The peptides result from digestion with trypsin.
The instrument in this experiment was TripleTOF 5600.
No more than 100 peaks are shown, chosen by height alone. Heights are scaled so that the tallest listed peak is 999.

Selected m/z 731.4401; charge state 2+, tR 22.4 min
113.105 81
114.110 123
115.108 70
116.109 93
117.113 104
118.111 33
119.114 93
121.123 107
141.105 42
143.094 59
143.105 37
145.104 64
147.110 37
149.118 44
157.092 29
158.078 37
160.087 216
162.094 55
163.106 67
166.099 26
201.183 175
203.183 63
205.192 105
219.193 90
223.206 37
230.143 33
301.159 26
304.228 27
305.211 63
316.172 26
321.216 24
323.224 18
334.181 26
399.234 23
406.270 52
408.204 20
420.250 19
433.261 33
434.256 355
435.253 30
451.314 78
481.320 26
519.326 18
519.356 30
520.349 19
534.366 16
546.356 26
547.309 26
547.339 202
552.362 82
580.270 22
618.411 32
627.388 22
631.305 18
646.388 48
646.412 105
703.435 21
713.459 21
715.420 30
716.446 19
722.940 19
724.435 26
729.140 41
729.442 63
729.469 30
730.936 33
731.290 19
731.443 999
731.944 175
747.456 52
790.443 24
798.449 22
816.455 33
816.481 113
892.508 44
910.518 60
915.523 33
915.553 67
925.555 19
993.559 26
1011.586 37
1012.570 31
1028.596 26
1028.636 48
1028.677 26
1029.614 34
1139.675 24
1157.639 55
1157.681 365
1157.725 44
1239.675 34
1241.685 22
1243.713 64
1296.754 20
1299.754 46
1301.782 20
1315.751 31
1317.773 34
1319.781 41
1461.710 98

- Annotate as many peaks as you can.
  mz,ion
451.31,y1 +K(itraq8)
552.36,y2 +T
715.42,y3 +Y
816.48,y4 +T
915.55,y5 +V
1028.64,y6 +I
434.26,b1 +(itraq8)-E
547.34,b2 +I
646.41,b3 +V
747.46,b4 +T
910.52,b5 +Y
1011.59,b6 +T
534.37,y2-H2O
729.44,b4-H2O
892.51,b5-H2O
993.56,b6-H2O
618.41,a3
722.94,p-NH3 2+
731.44,p 2+
305.21,cleaved tag
113.11,reporter ion
114.11,reporter ion
115.11,reporter ion
116.11,reporter ion
117.11,reporter ion
118.11,reporter ion
119.11,reporter ion
731.94,p 2+ M+1

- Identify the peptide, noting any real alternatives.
  (itraq8)-EIVTYTK(itraq8) - 99%